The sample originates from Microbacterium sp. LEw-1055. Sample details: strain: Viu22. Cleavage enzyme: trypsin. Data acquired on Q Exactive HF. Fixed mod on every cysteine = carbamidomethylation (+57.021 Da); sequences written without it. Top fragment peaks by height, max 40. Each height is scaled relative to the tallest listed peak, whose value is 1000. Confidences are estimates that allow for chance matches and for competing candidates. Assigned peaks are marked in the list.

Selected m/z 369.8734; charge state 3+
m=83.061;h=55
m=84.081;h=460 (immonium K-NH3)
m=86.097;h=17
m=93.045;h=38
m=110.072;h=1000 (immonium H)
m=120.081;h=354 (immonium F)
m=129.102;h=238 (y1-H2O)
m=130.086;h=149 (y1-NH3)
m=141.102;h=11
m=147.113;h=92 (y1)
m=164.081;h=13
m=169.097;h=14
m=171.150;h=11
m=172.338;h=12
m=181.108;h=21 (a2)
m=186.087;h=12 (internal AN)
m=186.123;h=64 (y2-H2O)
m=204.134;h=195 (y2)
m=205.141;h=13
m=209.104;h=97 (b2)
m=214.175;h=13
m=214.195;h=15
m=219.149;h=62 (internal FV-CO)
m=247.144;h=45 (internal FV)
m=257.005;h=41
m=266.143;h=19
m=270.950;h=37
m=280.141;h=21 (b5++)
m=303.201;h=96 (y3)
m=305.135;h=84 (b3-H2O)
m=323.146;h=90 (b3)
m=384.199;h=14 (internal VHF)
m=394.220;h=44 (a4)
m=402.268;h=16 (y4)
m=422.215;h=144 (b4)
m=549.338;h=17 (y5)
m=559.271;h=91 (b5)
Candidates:
1. HANVHFVVGK (confidence 0.99)
Modified residues: none | Chemical formula: C51H78N16O12 | Calculated mass: 1106.5985 Da | Precursor mass error: -0.1 ppm | Intensity explained: 92% | Bonds covered: 8 of 9 | Measured neutral mass: 1106.598 Da